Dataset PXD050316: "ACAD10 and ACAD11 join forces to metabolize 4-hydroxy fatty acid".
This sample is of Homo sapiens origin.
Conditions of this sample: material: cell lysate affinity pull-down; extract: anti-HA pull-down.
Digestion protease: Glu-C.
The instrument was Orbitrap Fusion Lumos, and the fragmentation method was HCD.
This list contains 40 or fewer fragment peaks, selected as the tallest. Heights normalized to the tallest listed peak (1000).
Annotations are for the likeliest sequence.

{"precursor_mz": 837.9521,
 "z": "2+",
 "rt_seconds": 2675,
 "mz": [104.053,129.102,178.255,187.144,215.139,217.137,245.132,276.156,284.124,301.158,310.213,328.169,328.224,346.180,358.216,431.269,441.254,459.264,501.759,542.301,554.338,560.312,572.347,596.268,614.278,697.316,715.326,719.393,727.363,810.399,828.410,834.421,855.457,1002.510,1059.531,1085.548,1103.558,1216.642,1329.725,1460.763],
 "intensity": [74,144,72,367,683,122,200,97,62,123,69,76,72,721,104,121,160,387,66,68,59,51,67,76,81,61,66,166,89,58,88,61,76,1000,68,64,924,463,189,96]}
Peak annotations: immonium M 104.053 | a2 187.144 | b2 215.139 | int(LM-CO) 217.137 | int(LM) 245.132 | y2 276.156 | int(PAD) 284.124 | int(LIT-H2O) 310.213 | b3-H2O 328.169 | int(LIT) 328.224 | b3 346.180 | int(LML) 358.216 | a4 431.269 | b4-H2O 441.254 | b4 459.264 | y10²⁺ 501.759 | b5-H2O 554.338 | b5 572.347 | y7 719.393 | y8 834.421 | y10 1002.510 | y11-H2O 1085.548 | y11 1103.558 | y12 1216.642 | y13 1329.725 | y14 1460.763
Interpretation: TLMLITPADSGSVLKE (confident, 99%)
Modified residues: none | Chemical formula: C73H127N17O25S | Monoisotopic mass: 1673.8910 Da | Explained intensity: 85% | Cleavages seen: 8 of 15 | Organism: Homo sapiens | Neutral mass: 1673.890 Da